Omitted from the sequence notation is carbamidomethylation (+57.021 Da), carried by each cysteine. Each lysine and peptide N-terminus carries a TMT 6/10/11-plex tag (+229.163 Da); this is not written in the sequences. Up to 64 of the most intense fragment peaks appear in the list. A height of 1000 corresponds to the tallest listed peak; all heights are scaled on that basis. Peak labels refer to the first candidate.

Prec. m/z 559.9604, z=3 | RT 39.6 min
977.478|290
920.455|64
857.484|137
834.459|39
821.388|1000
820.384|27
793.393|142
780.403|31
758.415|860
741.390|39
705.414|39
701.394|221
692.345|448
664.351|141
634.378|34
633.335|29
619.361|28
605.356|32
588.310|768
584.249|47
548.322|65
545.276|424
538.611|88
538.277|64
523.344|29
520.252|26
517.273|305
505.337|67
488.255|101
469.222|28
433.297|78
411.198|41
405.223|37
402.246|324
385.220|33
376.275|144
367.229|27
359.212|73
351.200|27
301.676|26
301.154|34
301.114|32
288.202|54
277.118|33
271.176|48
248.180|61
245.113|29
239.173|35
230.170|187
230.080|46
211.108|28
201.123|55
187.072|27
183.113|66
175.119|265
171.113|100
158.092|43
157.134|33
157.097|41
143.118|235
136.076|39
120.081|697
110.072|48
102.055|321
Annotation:
821.388  b5
758.415  y7
588.310  y5
120.081  Imm-F
692.345  b4
545.276  b3
402.246  y3
102.055  Imm-E
517.273  y4
977.478  b7
175.119  y1
143.118  internal GL-CO
701.394  y6
230.170  whole tag
793.393  a5
664.351  a4
857.484  y8
488.255  b2
171.113  internal GL
359.212  b1
920.455  b6
288.202  y2
271.176  y2-NH3
158.092  y1-NH3
157.097  internal VG
741.390  y7-NH3
277.118  internal FE
385.220  y3-NH3
301.114  internal ADN
187.072  internal EG
351.200  y6++
ID: EEGFEVGLADNLR (prob. 0.99)
Formula: C70[13C]4H117N18[15N]O25; Error: +1.3 ppm; Matched intensity: 83%; Cleavages seen: 12 of 12; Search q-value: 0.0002; Observed mass: 1676.859 Da; Order taken from the database: none

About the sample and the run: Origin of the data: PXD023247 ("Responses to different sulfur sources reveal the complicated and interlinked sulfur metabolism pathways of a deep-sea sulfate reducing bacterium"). The sample is from Oceanidesulfovibrio marinus. Recorded for this sample: run type: fraction series; strain: CS1; material: cells. The proteins were cleaved with trypsin. Note that the data were acquired on Q Exactive Plus with HCD fragmentation.